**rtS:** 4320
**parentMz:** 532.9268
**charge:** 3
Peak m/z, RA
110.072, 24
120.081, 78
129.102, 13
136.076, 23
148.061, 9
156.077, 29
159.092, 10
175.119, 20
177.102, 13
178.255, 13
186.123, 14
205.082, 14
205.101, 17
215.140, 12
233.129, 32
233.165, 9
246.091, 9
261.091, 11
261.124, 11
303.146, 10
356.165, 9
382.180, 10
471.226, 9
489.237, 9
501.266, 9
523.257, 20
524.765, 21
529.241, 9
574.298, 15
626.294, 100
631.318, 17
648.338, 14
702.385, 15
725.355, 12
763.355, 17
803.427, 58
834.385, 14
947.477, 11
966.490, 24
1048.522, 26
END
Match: FGMNVTLAHPPEFH 0.99
Modifications: none; Formula: C74H105N19O19S; Calculated mass: 1595.7555 Da; Error: +1.9 ppm; Intensity explained: 55%; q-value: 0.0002; Neutral mass: 1595.759 Da; Specificity: one end was not made by the enzyme; Order not fixed by the main ion series: G2-M3, P11-E12
Assigned peaks: 110.07 -> immonium H | 120.08 -> immonium F | 156.08 -> y1 | 177.10 -> a2 | 215.14 -> internal TL | 246.09 -> internal MN | 303.15 -> y2 | 382.18 -> y6++ | 471.23 -> internal PPEF | 524.77 -> y9++ | 529.24 -> y4 | 574.30 -> y10++ | 626.29 -> y5 | 631.32 -> y11++ | 725.36 -> y13++ | 763.36 -> y6 | 834.39 -> y7 | 947.48 -> y8 | 1048.52 -> y9

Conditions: The sample derives from Moorella thermoacetica ATCC 39073. The protease here was trypsin. Acquired on Orbitrap Fusion Lumos with HCD.